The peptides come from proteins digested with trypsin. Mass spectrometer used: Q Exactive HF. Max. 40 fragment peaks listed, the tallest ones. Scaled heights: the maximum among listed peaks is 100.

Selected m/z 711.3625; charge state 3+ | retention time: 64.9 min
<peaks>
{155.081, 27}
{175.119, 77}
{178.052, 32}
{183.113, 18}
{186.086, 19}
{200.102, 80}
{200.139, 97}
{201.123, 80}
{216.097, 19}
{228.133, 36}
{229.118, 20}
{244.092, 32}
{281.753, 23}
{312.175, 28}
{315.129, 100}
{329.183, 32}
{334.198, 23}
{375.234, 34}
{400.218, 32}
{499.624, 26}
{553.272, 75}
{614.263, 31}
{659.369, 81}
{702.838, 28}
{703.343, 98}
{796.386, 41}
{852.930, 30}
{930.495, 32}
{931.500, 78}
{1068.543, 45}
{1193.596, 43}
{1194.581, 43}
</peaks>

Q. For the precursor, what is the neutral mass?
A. Neutral mass: 2131.066 Da; formula: (m/z − 1.00728) × 3.

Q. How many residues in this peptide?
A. It contains 20 residues.

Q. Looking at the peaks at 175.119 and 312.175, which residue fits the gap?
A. A gap of 137.056 fits histidine (H), residue mass 137.059.

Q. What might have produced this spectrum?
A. AGADIISVHAEHNASPHLHR
How sure: 99%
Other contenders: none found

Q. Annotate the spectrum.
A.
y1 175.119
y2 312.175
y5 659.369
y9 1068.543
y12++ 703.343
y14++ 796.386
y15++ 852.930
b3 200.102
b4 315.129
y7-H2O++ 400.218
internal-IS-H2O 183.113
internal-NA 186.086
internal-IS 201.123
internal-DI 229.118
internal-GAD 244.092

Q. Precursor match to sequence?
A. The computed m/z is 711.3630; the error is therefore -0.7 ppm.

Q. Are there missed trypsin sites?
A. None were missed.

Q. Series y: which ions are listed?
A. y1, y2, y5, y9, y12, y14 and y15.